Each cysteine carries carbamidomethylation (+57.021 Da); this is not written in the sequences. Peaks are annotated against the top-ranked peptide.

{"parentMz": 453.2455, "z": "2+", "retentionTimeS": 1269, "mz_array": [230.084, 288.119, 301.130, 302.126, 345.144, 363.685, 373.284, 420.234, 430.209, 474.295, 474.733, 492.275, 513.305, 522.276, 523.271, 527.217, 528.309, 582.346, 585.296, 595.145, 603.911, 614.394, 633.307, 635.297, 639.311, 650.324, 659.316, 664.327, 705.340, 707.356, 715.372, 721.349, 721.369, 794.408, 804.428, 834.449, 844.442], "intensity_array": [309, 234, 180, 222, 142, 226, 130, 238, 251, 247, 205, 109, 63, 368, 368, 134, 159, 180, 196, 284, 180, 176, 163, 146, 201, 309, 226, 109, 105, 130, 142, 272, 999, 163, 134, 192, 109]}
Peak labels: {"522.276": "y4", "650.324": "y5 +Q", "721.369": "y6 +A", "834.449": "y7 +I", "633.307": "y5-NH3", "585.296": "b6-NH3"}
Top candidate: AIAQAFER
ID confidence: very strong, 98%
PTMs: none
Formula: C40H64N12O12
Monoisotopic mass: 904.4767 Da
Matched intensity: 28%
Bonds covered: 4 of 7
Protein match: isochorismate synthase (entC, Q57A66)
Protein positions: 58-65
Organism: Brucella abortus

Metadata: Taxonomy: Brucella abortus. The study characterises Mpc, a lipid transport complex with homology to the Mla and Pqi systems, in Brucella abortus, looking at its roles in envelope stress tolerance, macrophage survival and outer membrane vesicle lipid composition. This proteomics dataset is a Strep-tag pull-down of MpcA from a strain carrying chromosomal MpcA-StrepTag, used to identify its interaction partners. Sample conditions: material: cell lysate; extract: Strep-tag affinity pull-down of MpcA (MagStrep XT beads). Enzymatic digestion was performed using trypsin. These spectra were measured on timsTOF Pro.